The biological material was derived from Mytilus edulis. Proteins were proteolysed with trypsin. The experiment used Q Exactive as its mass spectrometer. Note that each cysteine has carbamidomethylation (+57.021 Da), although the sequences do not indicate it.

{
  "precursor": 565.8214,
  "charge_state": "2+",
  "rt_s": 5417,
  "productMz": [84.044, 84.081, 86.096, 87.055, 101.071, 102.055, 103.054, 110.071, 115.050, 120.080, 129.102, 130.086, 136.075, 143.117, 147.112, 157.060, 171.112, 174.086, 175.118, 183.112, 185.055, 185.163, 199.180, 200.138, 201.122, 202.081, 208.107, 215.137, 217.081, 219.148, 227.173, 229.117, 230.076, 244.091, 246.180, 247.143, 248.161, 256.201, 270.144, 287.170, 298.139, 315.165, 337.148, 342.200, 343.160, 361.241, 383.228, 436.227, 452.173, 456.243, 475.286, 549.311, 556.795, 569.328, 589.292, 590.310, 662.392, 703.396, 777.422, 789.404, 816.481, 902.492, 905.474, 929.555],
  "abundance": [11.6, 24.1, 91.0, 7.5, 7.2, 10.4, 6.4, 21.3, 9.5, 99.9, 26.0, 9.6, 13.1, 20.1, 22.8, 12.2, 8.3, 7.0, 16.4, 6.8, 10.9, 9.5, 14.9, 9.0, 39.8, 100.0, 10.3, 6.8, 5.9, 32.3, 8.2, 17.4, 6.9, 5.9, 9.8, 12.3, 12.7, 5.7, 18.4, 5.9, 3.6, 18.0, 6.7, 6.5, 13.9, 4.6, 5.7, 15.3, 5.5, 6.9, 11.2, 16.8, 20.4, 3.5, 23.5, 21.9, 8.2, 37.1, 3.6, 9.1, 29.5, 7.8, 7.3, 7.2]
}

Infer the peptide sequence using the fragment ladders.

The precursor's neutral mass is 1129.628 Da, given m/z 565.8214 and charge 2+.

y ladder from the C-terminus, baseline water + proton = 19.018:
y1 147.112: +128.094 = K
y2 248.161: +101.049 = T
y3 361.241: +113.080 = L/I
y4 475.286: +114.045 = N
y5 590.310: +115.024 = D
y6 703.396: +113.086 = L/I
y7 816.481: +113.085 = L/I
y8 929.555: +113.074 = L/I
Final y -> MH+: 201.08 = tentatively N + S, order unknown

Here is the b series, read from the N-terminus and starting from a proton (1.007):
b2 202.081: +201.074 = tentatively N + S, order unknown
b3 315.165: +113.084 = L/I

Partial sequence: [201.074]LLLDNLTK. Mass does not tell L from I, so L stands for either.

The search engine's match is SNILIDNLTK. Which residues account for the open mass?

Gap 201.074 -> SN (201.075)
Calculated mass 1129.634 Da; observed 1129.628 Da.

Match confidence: 0.90
What each peak is: 84.08: immonium K-NH3 | 86.10: immonium L/I | 87.06: immonium N | 129.10: y1-H2O | 130.09: y1-NH3 | 147.11: y1 | 174.09: a2 | 185.06: b2-NH3 | 202.08: b2 | 248.16: y2 | 287.17: a3 | 298.14: b3-NH3 | 315.17: b3 | 342.20: int(LID) | 343.16: int(IDN) | 361.24: y3 | 456.24: int(LIDN) | 475.29: y4 | 590.31: y5 | 703.40: y6 | 816.48: y7 | 929.56: y8